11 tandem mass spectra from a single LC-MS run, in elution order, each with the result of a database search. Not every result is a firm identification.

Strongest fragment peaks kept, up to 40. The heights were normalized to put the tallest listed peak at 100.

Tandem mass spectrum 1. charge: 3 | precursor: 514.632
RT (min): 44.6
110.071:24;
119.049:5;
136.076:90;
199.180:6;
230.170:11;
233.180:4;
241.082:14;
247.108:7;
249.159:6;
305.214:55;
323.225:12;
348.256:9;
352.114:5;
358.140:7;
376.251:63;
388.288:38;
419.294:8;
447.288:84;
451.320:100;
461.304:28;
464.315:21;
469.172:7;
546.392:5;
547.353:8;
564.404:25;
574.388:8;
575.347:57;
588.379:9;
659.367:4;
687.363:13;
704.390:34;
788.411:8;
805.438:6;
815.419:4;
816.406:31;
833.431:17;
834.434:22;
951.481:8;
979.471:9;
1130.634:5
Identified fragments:
ion	m/z
y1	451.320
y2	564.404
b1	376.251
b2	447.288
b3	575.347
b4	704.390
b5	815.419
y2-H2O	546.392
b4-NH3	687.363
a1	348.256
a2	419.294
a3	547.353
internal EE[Dehydrated]	241.082
immonium Y	136.076
whole tag	305.214
Putative peptide: [TMTpro]-AAQEE[Dehydrated]YIK[TMTpro] (70%)

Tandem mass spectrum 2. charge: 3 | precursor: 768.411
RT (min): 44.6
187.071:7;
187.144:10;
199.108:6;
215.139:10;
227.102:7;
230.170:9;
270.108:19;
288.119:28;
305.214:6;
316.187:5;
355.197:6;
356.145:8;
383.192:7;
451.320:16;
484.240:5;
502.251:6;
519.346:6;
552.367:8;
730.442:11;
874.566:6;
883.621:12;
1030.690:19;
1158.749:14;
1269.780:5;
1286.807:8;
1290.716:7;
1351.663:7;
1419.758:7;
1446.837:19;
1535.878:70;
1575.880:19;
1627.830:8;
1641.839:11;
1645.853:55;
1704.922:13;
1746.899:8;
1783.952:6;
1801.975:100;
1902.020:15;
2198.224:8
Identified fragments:
ion	m/z
y1	451.320
y2	883.621
y3	1030.690
y4	1158.749
y5	1286.807
y6	1446.837
y7	1575.880
y8	1704.922
y9	1801.975
b2	187.071
b3	288.119
b5	502.251
y5-NH3	1269.780
y9-H2O	1783.952
b3-H2O	270.108
b4-H2O	383.192
b5-H2O	484.240
internal TL-CO	187.144
internal TP	199.108
internal TL	215.139
internal PE	227.102
internal TLT	316.187
internal PEE	356.145
whole tag	305.214
Putative peptide: ADTLTPEEC[Carbamidomethyl]QQFK[TMTpro]K[TMTpro] (99%)
Cleavages seen: 11 of 13

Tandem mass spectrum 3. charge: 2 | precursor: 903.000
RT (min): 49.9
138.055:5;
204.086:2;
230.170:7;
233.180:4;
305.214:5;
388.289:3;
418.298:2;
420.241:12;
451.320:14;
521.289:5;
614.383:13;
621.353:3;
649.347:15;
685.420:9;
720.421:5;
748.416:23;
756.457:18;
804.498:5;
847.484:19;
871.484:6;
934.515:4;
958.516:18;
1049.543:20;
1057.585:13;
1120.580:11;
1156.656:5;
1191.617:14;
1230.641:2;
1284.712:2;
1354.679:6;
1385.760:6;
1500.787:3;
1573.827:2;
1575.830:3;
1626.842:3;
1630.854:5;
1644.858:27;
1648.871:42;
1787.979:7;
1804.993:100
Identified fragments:
ion	m/z
y1	451.320
y2	614.383
y3	685.420
y4	756.457
y5	871.484
y6	958.516
y7	1057.585
y8	1156.656
y9	1284.712
y10	1385.760
b1	420.241
b2	521.289
b3	649.347
b4	748.416
b5	847.484
b6	934.515
b7	1049.543
b8	1120.580
b9	1191.617
b10	1354.679
a3	621.353
a4	720.421
parent	1804.993
whole tag	305.214
Putative peptide: [TMTpro]-N[Deamidated]TQVVSDAAYK[TMTpro] (99%)
Cleavages seen: 10 of 10

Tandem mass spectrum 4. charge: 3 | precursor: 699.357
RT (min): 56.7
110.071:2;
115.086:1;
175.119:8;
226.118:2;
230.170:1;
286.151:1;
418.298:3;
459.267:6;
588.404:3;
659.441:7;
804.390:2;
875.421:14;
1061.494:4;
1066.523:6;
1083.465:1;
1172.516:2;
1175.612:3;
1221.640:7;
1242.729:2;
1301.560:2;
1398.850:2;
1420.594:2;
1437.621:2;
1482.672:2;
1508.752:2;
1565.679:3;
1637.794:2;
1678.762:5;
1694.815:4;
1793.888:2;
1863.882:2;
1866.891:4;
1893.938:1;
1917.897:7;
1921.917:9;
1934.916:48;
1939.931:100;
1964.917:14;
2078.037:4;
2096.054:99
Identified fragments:
ion	m/z
y1	175.119
y4	459.267
y7	804.390
y8	875.421
y10	1061.494
y13	1437.621
y15	1565.679
y16	1678.762
b1	418.298
b3	588.404
b4	659.441
b9	1221.640
b12	1508.752
b13	1637.794
b14	1694.815
b15	1793.888
y2-NH3	286.151
y13-NH3	1420.594
parent	2096.054
internal GAP	226.118
Putative peptide: [TMTpro]-LLGAPQEADASEEGVQR with a sodium ion in place of a proton (+21.982 Da); the site is not settled (90%)

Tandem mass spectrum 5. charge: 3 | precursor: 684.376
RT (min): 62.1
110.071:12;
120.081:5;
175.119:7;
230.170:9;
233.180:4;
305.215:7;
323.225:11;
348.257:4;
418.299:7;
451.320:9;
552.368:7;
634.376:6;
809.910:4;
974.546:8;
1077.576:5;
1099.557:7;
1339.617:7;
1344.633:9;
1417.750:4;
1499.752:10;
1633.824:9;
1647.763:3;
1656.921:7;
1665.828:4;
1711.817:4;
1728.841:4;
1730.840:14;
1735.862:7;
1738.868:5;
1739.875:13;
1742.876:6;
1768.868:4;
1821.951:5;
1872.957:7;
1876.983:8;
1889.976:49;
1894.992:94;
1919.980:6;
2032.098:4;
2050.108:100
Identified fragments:
ion	m/z
y1	451.320
y2	552.368
y10	1417.750
y12	1633.824
b1	418.299
b3	634.376
b7	1099.557
b11	1499.752
whole tag	305.215
Putative peptide: [TMTpro]-ISEVQTDVSVDTK[TMTpro] with a sodium ion in place of a proton (+21.982 Da) (unlocalised) (40%)

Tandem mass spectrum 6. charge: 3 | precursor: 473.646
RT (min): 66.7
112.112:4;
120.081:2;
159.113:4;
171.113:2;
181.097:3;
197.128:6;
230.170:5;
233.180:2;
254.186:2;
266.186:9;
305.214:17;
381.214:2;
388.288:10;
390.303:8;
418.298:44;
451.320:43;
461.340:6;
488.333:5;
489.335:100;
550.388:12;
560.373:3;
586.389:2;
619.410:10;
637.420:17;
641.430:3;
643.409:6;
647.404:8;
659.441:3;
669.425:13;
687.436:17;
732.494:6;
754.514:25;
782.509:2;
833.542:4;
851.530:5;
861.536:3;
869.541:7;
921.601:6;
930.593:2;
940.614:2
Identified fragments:
ion	m/z
y1	451.320
y2	550.388
y3	619.410
y4	732.494
y5	833.542
y6	930.593
b1	418.298
b2	489.335
b3	586.389
b4	687.436
b6	869.541
b4-H2O	669.425
b5-H2O	782.509
b6-H2O	851.530
a1	390.303
a2	461.340
a4	659.441
internal PTLS[Dehydrated]	381.214
whole tag	305.214
Putative peptide: [TMTpro]-LAPTLS[Dehydrated]VK[TMTpro] (40%) / [TMTpro]-LAPT[Dehydrated]LSVK[TMTpro] (5%)

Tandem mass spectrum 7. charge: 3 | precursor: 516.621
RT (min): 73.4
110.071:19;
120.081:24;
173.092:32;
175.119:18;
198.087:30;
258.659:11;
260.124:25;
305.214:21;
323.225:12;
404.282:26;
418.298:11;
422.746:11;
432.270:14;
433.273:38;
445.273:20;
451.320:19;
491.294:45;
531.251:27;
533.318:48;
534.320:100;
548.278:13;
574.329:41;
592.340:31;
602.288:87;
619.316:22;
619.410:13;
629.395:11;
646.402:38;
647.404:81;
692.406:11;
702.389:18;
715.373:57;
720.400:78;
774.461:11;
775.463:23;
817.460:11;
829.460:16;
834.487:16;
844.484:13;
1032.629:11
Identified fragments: none made
Putative peptide: no reliable match

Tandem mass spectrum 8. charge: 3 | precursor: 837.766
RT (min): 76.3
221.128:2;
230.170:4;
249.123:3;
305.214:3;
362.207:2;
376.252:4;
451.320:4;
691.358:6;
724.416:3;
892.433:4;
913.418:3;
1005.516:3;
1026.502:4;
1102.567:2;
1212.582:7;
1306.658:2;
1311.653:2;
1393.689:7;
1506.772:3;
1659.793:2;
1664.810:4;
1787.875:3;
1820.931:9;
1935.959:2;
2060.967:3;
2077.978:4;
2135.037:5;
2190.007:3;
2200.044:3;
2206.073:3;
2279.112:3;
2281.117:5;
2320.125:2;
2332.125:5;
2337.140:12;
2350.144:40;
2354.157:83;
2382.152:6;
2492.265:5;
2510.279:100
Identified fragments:
ion	m/z
y1	451.320
y4	724.416
y8	1102.567
y10	1306.658
y11	1393.689
y12	1506.772
y15	1820.931
y16	1935.959
b1	376.252
b4	691.358
b6	892.433
b7	1005.516
b15	1787.875
b18	2060.967
whole tag	305.214
Putative peptide: [TMTpro]-AAEDSNLISGFGVAEGSEK[TMTpro] + a sodium ion in place of a proton (+21.982 Da) (site open) (90%)

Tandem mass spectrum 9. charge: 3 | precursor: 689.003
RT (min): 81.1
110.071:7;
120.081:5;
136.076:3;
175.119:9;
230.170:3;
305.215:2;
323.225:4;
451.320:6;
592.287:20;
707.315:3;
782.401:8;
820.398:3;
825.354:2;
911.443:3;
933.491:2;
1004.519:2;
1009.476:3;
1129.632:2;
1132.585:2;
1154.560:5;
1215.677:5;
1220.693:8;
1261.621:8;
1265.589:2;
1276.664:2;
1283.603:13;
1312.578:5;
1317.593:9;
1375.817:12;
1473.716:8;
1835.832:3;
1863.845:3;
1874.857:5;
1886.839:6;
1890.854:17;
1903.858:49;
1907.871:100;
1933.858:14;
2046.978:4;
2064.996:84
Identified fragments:
ion	m/z
y1	175.119
y5	592.287
y6	707.315
y7	820.398
y8	933.491
y9	1004.519
y10	1132.585
y11	1283.603
b5	782.401
b11	1473.716
y11-H2O	1265.589
parent	2064.996
immonium F	120.081
whole tag	305.215
Putative peptide: [TMTpro]-GFGTDEQAIIDC[Carbamidomethyl]LGSR + a sodium ion in place of a proton (+21.982 Da) (site open) (90%)

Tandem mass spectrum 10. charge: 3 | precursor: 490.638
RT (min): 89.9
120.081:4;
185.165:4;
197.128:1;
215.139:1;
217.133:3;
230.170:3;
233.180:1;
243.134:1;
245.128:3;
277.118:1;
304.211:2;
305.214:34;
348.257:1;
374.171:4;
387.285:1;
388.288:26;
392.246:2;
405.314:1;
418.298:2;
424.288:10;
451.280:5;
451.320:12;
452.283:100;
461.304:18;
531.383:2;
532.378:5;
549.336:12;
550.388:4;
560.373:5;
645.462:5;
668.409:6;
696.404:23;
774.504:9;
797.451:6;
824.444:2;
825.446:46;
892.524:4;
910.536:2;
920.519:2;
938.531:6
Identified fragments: none made
Putative peptide: no confident match

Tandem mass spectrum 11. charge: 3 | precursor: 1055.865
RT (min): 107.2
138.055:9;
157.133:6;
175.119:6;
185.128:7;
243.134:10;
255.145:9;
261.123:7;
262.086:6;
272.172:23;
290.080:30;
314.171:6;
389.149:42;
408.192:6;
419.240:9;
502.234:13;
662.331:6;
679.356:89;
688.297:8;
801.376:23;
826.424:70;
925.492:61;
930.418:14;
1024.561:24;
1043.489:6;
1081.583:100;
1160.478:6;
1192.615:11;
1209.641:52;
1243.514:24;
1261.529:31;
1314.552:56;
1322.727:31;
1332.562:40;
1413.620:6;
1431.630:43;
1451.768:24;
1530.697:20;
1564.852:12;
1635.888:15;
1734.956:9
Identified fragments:
ion	m/z
y1	175.119
y2	272.172
y3	419.240
y5	679.356
y6	826.424
y7	925.492
y8	1024.561
y9	1081.583
y10	1209.641
y11	1322.727
y12	1451.768
y13	1564.852
y14	1635.888
y15	1734.956
b2	290.080
b3	389.149
b4	502.234
b6	688.297
b7	801.376
b8	930.418
b10	1160.478
b11	1261.529
b12	1332.562
b13	1431.630
b14	1530.697
y2-NH3	255.145
y5-NH3	662.331
y10-NH3	1192.615
b11-H2O	1243.514
b12-H2O	1314.552
b13-H2O	1413.620
a2	262.086
internal AL-CO	157.133
internal AL	185.128
internal IE	243.134
internal PY	261.123
internal ALE	314.171
internal FPY	408.192
Putative peptide: C[Carbamidomethyl]EVIEGLEDDTAVVALELQGVVFPYFPR (99%)
Cleavages seen: 23 of 27

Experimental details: Organism(s): Rattus norvegicus. Recorded for this sample: material: hippocampus; time: young adult (8 weeks old at start); tmt mix: ethanol gavage and water gavage rats; fraction: 19. The digestion used trypsin. The experiment used Q Exactive HF as its mass spectrometer.